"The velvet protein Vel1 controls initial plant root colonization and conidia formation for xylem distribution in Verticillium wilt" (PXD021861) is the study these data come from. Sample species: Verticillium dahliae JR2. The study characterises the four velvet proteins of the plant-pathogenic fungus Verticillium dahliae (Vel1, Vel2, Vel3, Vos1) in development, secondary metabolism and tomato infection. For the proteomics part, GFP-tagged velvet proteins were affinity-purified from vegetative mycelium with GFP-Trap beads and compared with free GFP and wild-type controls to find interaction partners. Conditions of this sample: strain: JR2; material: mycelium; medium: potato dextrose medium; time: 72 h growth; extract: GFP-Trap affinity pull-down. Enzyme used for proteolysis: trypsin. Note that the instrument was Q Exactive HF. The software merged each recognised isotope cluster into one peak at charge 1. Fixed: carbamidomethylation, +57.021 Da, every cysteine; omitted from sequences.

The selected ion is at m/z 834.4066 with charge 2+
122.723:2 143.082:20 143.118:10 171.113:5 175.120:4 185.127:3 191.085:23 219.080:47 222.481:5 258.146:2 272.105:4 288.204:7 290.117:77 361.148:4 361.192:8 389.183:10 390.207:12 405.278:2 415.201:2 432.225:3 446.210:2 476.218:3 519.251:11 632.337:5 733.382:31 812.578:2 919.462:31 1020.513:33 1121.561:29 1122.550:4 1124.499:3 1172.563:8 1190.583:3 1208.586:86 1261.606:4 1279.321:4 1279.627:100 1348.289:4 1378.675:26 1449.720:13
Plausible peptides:
1) SMAVASTTWTIENTR: secure, 99%
Elemental formula: C70H114N20O25S | Calculated mass: 1666.7985 Da | Precursor error: +0.1 ppm | Backbone bonds with an ion: 12 of 14 | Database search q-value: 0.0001
Peak identities:
122.723 2 ?
143.082 20 ?
143.118 10 internal AV-CO
171.113 5 internal AV
175.120 4 y1
185.127 3 ?
191.085 23 a2
219.080 47 b2
222.481 5 ?
258.146 2 internal VAS
272.105 4 b3-H2O
288.204 7 ?
290.117 77 b3
361.148 4 ?
361.192 8 a4
389.183 10 b4
390.207 12 y3
405.278 2 ?
415.201 2 ?
432.225 3 ?
446.210 2 ?
476.218 3 ?
519.251 11 y4
632.337 5 y5
733.382 31 y6
812.578 2 ?
919.462 31 y7
1020.513 33 y8
1121.561 29 y9
1122.550 4 ?
1124.499 3 ?
1172.563 8 ?
1190.583 3 y10-H2O
1208.586 86 y10
1261.606 4 y11-H2O
1279.321 4 ?
1279.627 100 y11
1348.289 4 ?
1378.675 26 y12
1449.720 13 y13